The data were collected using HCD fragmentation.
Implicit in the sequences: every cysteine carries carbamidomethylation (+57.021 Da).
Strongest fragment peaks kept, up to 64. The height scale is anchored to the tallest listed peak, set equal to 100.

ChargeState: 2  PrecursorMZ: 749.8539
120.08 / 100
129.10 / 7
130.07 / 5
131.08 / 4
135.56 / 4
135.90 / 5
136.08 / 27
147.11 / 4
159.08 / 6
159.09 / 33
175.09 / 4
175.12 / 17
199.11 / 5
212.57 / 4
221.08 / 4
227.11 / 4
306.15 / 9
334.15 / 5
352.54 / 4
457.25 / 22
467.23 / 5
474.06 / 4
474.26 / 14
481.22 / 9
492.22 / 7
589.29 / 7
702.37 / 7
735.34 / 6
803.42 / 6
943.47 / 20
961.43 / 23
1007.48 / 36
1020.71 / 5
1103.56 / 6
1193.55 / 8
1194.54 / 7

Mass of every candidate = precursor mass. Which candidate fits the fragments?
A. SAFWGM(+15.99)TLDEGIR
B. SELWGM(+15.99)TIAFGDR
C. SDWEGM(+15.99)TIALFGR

Option A.

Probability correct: 0.99
What each peak is:
  175.12 y(1)
  474.26 y(4)
  589.29 y(5)
  702.37 y(6)
  803.42 y(7)
  1007.48 y(9)
  1193.55 y(10)
  159.08 b(2)
  306.15 b(3)
  492.22 b(4)
  131.08 a(2)
  334.15 int. FW
  120.08 immonium F
  159.09 immonium W